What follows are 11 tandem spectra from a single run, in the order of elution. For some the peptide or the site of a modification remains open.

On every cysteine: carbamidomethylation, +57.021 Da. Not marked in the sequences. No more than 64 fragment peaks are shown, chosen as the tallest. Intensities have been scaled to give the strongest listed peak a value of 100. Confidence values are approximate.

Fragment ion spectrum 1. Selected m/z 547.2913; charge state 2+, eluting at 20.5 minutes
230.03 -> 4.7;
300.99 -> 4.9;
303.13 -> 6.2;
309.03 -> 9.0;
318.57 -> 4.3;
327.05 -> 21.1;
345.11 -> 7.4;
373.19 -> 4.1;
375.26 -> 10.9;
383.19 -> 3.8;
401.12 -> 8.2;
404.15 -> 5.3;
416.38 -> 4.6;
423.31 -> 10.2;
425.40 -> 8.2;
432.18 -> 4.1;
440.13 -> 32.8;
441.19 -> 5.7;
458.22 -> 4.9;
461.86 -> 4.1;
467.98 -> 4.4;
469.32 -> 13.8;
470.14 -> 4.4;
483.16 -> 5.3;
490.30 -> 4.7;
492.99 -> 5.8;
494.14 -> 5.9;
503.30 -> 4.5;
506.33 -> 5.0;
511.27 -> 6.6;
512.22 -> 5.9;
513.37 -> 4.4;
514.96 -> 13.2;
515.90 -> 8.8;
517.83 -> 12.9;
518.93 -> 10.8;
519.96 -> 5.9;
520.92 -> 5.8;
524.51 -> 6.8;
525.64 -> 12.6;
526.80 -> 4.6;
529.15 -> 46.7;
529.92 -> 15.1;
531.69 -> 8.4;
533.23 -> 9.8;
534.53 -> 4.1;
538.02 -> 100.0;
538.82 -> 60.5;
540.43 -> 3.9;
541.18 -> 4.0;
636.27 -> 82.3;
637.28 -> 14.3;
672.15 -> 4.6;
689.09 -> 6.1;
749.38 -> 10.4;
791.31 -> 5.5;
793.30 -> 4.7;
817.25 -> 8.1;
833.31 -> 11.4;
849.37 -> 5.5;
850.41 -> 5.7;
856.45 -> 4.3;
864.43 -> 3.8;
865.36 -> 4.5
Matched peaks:
303.13: y2
440.13: y3
636.27: y5
749.38: y6
375.26: y6^2+
850.41: y7
469.32: y8^2+
345.11: b3
458.22: b4
791.31: b7
833.31: y7-NH3
327.05: b3-H2O
538.02: prec-H2O^2+
Rank 1: [Acetyl]-NSTLPVHQR
Estimated probability: 0.85
Alternatives: none
Share of listed intensity explained: 42%
Bonds covered: 6 of 8
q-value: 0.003

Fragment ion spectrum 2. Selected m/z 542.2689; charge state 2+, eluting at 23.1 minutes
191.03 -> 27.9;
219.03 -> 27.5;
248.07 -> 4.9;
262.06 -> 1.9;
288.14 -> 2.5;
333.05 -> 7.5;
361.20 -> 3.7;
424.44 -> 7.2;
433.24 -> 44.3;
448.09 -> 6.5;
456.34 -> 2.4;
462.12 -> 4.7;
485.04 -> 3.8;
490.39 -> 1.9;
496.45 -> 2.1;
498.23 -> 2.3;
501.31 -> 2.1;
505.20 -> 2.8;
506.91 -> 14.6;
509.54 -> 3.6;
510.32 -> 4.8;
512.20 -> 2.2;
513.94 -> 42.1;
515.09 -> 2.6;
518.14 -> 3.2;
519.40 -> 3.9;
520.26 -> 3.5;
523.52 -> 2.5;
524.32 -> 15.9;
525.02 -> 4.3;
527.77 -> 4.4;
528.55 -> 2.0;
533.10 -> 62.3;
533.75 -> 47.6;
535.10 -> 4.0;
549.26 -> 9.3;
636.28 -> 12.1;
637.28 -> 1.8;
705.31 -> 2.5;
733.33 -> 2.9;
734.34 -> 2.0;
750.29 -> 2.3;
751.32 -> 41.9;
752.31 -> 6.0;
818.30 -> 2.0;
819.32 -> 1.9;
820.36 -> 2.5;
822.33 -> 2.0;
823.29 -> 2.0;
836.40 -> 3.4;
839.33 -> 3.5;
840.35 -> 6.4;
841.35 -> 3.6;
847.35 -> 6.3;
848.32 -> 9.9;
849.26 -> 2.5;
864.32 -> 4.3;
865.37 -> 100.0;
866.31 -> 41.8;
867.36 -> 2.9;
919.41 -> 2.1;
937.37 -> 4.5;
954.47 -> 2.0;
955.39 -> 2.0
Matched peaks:
248.07: y2
361.20: y3
462.12: y4
549.26: y5
636.28: y6
751.32: y7
865.37: y8
433.24: y8^2+
506.91: y9^2+
219.03: b2
333.05: b3
448.09: b4
535.10: b5
836.40: b8
937.37: b9
733.33: y7-H2O
847.35: y8-H2O
848.32: y8-NH3
518.14: b5-NH3
818.30: b8-H2O
919.41: b9-H2O
191.03: a2
533.10: prec-H2O^2+
637.28: y6 isotope
752.31: y7 isotope
849.26: y8-NH3 isotope
866.31: y8 isotope
Rank 1: AFNN[Deamidated]SSTLTK
Estimated probability: 0.98
Alternatives: none
Share of listed intensity explained: 69%
Bonds covered: 9 of 9
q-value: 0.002

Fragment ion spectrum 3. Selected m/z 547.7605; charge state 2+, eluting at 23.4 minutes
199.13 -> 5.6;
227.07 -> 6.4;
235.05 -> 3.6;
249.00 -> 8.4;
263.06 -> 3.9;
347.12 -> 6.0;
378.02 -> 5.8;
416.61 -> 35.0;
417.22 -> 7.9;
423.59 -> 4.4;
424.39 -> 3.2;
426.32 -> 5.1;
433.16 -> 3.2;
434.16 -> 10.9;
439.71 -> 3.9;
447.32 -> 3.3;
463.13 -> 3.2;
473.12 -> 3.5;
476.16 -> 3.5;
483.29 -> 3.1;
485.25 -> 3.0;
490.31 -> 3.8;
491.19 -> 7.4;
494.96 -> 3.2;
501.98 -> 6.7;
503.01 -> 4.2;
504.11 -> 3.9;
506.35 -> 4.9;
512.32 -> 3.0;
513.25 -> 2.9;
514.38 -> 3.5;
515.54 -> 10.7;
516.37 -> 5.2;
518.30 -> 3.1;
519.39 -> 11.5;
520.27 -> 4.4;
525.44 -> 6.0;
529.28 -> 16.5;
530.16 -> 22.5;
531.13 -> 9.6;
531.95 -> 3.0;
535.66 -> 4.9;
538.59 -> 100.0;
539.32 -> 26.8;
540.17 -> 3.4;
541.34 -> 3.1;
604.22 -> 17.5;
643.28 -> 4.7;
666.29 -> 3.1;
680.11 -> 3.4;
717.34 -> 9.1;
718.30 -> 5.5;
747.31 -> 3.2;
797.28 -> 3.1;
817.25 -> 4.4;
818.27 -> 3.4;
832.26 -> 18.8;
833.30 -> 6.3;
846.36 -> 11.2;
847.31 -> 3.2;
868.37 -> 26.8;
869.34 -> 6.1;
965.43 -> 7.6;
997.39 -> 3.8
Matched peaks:
347.12: y3
434.16: y4
604.22: y6
717.34: y7
846.36: y8
249.00: b2
378.02: b3
491.19: b4
529.28: y5-H2O
473.12: b4-H2O
643.28: b6-H2O
463.13: a4
530.16: b5-H2O or y5-NH3
538.59: prec-H2O^2+
718.30: y7 isotope
847.31: y8 isotope
Rank 1: M[Oxidation]TEIGLSGN[Deamidated]R
Estimated probability: 0.95
Alternatives: none
Share of listed intensity explained: 43%
Bonds covered: 5 of 9
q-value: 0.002

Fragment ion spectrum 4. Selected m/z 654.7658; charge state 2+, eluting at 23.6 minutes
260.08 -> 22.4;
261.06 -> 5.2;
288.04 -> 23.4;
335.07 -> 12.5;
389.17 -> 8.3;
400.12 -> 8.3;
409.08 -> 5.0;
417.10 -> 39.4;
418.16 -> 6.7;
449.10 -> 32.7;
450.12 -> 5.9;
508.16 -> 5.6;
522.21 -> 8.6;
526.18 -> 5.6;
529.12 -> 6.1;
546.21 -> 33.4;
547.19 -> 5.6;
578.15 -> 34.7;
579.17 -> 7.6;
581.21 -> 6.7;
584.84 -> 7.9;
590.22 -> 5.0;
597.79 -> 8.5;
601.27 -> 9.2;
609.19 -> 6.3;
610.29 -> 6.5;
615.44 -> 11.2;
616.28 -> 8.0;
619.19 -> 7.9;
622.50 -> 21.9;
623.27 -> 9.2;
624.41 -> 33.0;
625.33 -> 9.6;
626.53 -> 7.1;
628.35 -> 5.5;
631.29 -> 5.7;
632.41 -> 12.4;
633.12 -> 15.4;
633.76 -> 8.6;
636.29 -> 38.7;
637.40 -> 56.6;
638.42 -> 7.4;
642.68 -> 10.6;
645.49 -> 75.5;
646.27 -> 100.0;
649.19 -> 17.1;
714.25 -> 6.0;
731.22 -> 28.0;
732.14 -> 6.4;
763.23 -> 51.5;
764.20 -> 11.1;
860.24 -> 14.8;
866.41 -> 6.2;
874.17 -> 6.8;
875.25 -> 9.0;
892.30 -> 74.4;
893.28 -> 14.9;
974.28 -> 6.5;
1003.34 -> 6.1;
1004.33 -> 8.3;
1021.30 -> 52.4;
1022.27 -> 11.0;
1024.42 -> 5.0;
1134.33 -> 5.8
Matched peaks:
335.07: y2
449.10: y3
578.15: y4
649.19: y5
763.23: y6
892.30: y7
1021.30: y8
584.84: y9^2+
288.04: b2
417.10: b3
546.21: b4
731.22: b6
860.24: b7
974.28: b8
1134.33: b9
631.29: y5-H2O
875.25: y7-NH3
1003.34: y8-H2O
1004.33: y8-NH3
400.12: b3-NH3
529.12: b4-NH3
714.25: b6-NH3
260.08: a2
389.17: a3
645.49: prec-H2O^2+
418.16: b3 isotope
450.12: y3 isotope
547.19: b4 isotope
579.17: y4 isotope
732.14: b6 isotope
764.20: y6 isotope
893.28: y7 isotope
1022.27: y8 isotope
Rank 1: [Delta:H(2)C(2)]-NFEENAENCR
Estimated probability: 0.85
Alternatives: none
Share of listed intensity explained: 59%
Bonds covered: 9 of 9
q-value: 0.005

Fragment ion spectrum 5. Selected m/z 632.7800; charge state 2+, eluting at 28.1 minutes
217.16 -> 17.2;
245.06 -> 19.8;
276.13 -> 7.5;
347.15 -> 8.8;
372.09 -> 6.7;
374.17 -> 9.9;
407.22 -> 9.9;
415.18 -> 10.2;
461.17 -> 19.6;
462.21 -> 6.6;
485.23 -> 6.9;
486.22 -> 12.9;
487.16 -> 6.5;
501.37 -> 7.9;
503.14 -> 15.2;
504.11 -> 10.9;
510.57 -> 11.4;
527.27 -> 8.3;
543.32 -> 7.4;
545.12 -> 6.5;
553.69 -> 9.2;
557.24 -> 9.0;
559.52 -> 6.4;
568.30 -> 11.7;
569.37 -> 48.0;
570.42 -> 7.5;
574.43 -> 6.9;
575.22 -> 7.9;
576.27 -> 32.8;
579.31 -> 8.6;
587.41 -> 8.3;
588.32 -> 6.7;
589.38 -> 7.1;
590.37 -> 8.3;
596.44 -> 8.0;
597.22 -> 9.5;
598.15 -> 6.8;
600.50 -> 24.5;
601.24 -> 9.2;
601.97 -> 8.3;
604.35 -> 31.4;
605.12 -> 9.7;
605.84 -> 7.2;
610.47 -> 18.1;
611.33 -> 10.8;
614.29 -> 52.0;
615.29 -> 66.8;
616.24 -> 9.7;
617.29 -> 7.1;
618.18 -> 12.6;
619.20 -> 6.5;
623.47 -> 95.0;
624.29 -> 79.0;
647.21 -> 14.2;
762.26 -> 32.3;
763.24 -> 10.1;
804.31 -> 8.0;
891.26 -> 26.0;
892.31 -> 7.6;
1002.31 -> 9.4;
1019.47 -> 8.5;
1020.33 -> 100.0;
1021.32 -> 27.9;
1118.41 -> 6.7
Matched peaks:
276.13: y2
347.15: y3
461.17: y4
647.21: y5
762.26: y6
891.26: y7
1020.33: y8
510.57: y8^2+
576.27: y9^2+
245.06: b2
374.17: b3
503.14: b4
618.18: b5
804.31: b6
1118.41: b9
1002.31: y8-H2O
485.23: b4-H2O
601.24: b5-NH3
217.16: a2
623.47: prec-H2O^2+
462.21: y4 isotope
619.20: b5 isotope
763.24: y6 isotope
892.31: y7 isotope
1021.32: y8 isotope
Rank 1: LMEEN[Deamidated]WNAEK
Estimated probability: 0.99
Alternatives: none
Share of listed intensity explained: 47%
Bonds covered: 9 of 9
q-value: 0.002

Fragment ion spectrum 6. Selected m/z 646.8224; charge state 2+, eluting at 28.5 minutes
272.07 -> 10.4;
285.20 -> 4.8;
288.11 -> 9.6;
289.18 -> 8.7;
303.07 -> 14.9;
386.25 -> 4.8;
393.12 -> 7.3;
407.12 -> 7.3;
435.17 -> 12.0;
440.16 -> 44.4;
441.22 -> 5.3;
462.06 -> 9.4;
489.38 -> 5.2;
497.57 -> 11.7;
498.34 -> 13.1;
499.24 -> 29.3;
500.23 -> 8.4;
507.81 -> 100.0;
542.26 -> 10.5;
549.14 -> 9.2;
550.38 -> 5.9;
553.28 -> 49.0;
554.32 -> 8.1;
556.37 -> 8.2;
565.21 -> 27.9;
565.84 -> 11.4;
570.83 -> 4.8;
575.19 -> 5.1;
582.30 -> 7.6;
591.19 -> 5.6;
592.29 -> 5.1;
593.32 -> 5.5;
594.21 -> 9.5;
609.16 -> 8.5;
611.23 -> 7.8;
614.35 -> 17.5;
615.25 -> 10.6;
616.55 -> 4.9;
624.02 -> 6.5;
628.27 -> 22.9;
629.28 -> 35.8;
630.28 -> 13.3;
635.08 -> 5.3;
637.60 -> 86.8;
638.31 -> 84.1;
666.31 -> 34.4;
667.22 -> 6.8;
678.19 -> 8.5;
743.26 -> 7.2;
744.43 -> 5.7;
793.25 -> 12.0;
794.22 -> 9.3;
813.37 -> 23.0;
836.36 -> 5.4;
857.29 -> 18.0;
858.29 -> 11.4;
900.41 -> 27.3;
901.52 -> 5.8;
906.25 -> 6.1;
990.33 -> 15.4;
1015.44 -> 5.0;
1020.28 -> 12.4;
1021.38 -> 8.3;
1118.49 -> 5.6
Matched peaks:
303.07: y2
440.16: y3
553.28: y4
666.31: y5
813.37: y6
407.12: y6^2+
900.41: y7
507.81: y8^2+
565.21: y9^2+
393.12: b3
990.33: b8
1118.49: b9
556.37: y9-H2O^2+
462.06: b4-H2O
609.16: b5-H2O
836.36: b7-NH3
637.60: prec-H2O^2+
441.22: y3 isotope
554.32: y4 isotope
667.22: y5 isotope
901.52: y7 isotope
Rank 1: YN[Deamidated]NSFILHQR
Estimated probability: 0.70
Alternatives: YNN[Deamidated]SFILHQR, probability 0.25
The site of the modification is ambiguous.

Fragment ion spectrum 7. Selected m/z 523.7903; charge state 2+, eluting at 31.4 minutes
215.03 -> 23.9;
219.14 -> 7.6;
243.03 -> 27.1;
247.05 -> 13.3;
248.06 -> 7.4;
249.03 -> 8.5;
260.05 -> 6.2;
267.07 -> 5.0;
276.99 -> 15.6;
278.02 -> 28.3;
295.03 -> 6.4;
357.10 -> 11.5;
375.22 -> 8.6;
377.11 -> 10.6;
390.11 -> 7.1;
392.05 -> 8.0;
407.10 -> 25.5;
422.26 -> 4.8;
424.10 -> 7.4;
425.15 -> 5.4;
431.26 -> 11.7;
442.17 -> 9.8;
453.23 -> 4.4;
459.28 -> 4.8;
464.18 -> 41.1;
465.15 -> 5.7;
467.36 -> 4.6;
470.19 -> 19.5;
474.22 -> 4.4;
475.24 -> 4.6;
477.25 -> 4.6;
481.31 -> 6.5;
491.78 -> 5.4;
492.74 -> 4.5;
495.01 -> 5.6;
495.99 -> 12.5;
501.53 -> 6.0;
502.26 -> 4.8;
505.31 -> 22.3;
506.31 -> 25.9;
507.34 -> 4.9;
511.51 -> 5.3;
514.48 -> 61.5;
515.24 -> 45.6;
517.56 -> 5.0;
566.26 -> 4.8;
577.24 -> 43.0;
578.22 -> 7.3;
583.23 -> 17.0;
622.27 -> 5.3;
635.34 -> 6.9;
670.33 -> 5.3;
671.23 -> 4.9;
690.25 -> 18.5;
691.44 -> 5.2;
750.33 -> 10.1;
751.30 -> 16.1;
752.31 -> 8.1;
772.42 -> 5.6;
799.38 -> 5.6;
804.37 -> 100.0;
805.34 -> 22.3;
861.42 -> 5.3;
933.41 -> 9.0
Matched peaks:
248.06: y2
377.11: y3
464.18: y4
577.24: y5
690.25: y6
804.37: y7
933.41: y8
243.03: b2
357.10: b3
470.19: b4
583.23: b5
670.33: b6
799.38: b7
453.23: b4-NH3
566.26: b5-NH3
215.03: a2
442.17: a4
514.48: prec-H2O^2+
465.15: y4 isotope
578.22: y5 isotope
691.44: y6 isotope
805.34: y7 isotope
Rank 1: LENLLSETK
Estimated probability: 0.99
Alternatives: none
Share of listed intensity explained: 53%
Bonds covered: 7 of 8
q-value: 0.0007

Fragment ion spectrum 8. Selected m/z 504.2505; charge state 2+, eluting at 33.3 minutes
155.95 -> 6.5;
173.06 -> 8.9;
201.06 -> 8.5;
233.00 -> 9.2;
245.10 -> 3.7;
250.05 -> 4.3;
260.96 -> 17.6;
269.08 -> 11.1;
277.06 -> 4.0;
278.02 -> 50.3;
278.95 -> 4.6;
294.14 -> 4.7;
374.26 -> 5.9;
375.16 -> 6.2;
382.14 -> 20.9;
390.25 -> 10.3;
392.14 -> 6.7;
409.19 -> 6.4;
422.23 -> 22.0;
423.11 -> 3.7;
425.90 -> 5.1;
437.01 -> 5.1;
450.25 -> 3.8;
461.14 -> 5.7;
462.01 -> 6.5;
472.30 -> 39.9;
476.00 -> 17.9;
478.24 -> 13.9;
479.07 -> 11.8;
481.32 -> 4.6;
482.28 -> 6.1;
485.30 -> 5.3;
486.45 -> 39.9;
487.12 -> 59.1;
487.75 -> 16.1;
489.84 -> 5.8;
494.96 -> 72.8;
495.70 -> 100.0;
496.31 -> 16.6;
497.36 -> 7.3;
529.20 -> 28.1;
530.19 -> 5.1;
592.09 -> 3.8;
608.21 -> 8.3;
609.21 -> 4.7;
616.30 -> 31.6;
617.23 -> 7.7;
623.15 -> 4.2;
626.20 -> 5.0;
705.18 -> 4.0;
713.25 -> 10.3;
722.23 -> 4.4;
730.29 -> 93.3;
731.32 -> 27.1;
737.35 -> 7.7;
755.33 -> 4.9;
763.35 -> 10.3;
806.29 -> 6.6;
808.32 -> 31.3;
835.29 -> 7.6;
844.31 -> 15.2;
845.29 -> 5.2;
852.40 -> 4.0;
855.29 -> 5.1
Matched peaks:
155.95: y1
269.08: y2
382.14: y3
529.20: y4
616.30: y5
730.29: y6
844.31: y7
278.02: b2
392.14: b3
626.20: b5
852.40: b7
713.25: y6-NH3
260.96: b2-NH3
375.16: b3-NH3
461.14: b4-H2O
462.01: b4-NH3
608.21: b5-H2O
722.23: b6-NH3
835.29: b7-NH3
250.05: a2
494.96: prec-H2O^2+
530.19: y4 isotope
617.23: y5 isotope
731.32: y6 isotope
845.29: y7 isotope
Rank 1: YNNSFILH
Estimated probability: 0.99
Alternatives: none
Share of listed intensity explained: 46%
Bonds covered: 7 of 7
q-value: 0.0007

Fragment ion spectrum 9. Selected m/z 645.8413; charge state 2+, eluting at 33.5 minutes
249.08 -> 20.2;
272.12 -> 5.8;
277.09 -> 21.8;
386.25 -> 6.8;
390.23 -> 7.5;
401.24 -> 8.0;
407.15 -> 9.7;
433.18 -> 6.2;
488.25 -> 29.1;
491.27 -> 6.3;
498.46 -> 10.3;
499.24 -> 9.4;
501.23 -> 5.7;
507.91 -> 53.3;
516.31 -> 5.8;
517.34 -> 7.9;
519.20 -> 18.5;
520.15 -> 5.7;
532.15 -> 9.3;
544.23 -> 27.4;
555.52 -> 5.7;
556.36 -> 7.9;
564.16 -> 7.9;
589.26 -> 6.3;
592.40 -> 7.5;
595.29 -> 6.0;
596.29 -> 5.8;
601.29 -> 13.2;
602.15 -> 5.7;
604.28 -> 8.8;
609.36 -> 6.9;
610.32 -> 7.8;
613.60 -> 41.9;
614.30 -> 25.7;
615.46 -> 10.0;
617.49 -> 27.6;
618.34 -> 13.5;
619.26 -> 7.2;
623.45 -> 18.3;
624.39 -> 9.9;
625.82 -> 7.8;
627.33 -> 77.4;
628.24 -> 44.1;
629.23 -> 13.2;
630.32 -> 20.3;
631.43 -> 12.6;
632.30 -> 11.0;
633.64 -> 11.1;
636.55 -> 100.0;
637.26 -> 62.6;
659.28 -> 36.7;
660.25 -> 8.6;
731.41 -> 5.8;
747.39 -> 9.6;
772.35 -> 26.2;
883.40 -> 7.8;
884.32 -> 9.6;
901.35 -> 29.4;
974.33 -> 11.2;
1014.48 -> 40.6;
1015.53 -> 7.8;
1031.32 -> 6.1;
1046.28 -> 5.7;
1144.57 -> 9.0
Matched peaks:
407.15: y3
544.23: y4
659.28: y5
772.35: y6
901.35: y7
1014.48: y8
507.91: y8^2+
277.09: b2
390.23: b3
519.20: b4
747.39: b6
1031.32: b8
1144.57: b9
883.40: y7-H2O
501.23: b4-H2O
614.30: b5-H2O
249.08: a2
491.27: a4
604.28: a5
884.32: b7 or y7-NH3
636.55: prec-H2O^2+
520.15: b4 isotope
615.46: b5-H2O isotope
660.25: y5 isotope
1015.53: y8 isotope
Rank 1: YIIELN[Deamidated]HM[Oxidation]IK
Estimated probability: 0.99
Alternatives: none
Share of listed intensity explained: 47%
Bonds covered: 8 of 9
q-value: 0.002

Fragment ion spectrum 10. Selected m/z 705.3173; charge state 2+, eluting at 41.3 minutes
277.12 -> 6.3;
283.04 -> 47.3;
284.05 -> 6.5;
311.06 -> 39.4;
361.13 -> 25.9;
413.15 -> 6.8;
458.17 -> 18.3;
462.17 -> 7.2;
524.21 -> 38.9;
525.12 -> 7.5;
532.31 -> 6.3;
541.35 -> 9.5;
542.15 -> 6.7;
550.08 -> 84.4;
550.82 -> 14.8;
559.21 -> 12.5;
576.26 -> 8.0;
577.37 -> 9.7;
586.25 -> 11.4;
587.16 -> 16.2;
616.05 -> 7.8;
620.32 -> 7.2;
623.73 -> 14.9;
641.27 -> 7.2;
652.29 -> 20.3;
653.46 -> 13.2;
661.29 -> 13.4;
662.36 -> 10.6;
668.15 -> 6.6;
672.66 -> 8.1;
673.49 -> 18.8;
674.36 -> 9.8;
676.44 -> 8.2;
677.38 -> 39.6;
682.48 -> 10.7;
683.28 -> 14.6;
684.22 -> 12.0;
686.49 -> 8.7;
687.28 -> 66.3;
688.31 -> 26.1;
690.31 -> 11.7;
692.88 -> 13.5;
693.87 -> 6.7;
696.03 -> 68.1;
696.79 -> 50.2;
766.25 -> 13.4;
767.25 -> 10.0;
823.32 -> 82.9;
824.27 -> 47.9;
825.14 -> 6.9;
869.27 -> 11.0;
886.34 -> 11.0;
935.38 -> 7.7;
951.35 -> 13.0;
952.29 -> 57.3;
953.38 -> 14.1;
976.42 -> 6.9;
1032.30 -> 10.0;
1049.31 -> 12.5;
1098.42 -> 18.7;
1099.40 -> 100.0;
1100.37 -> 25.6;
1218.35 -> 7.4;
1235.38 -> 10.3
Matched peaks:
361.13: y2
524.21: y3
652.29: y4
766.25: y5
823.32: y6
952.29: y7
1099.40: y8
550.08: y8^2+
623.73: y9^2+
311.06: b2
458.17: b3
587.16: b4
886.34: b7
1049.31: b8
1235.38: b9
935.38: y7-NH3
869.27: b7-NH3
1032.30: b8-NH3
1218.35: b9-NH3
283.04: a2
559.21: a4
696.03: prec-H2O^2+
525.12: y3 isotope
824.27: y6 isotope
953.38: y7 isotope
1100.37: y8 isotope
Rank 1: YFFQ[Deamidated]GNQYWR
Estimated probability: 0.65
Alternatives: YFFQGN[Deamidated]QYWR, probability 0.30; YFFQGNQ[Deamidated]YWR, probability 0.05
The site of the modification is ambiguous.

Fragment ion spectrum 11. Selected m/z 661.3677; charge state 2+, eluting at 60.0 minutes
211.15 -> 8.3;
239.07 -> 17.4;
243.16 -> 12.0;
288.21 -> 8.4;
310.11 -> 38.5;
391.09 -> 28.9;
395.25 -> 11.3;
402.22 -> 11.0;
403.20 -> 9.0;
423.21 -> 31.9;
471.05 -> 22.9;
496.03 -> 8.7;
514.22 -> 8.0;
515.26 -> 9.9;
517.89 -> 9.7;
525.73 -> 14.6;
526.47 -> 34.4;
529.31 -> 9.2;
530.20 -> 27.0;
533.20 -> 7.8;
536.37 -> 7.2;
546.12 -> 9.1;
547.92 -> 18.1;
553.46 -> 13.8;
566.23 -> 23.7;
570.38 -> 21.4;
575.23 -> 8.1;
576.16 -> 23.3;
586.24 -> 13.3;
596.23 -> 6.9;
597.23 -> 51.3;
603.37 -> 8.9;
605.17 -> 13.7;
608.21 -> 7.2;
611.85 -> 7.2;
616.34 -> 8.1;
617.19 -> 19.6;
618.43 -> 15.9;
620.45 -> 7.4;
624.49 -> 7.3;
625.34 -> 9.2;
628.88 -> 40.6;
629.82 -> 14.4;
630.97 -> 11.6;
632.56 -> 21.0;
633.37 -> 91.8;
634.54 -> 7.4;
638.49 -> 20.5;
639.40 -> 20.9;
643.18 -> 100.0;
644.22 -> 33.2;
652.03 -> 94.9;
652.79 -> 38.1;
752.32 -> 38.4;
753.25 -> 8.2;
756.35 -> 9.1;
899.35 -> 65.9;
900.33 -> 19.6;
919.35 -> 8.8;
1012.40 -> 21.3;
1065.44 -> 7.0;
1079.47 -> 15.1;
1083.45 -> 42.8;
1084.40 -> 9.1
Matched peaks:
288.21: y2
566.23: y4
752.32: y5
899.35: y6
1012.40: y7
1083.45: y8
239.07: b2
310.11: b3
423.21: b4
570.38: b5
756.35: b6
919.35: b7
1065.44: y8-H2O
533.20: y8-H2O^2+
211.15: a2
395.25: a4
652.03: prec-H2O^2+
753.25: y5 isotope
900.33: y6 isotope
1084.40: y8 isotope
Rank 1: [Delta:H(2)C(2)]-VLAIFWYDLR
Estimated probability: 0.45
Alternatives: none

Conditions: Sample conditions: run type: standard; material: synthetic tryptic peptide pool. Fragmentation by CID; spectra measured on Orbitrap Fusion ETD. Fragment tolerance: 0.5 m/z. These are synthetic peptides, not a digest.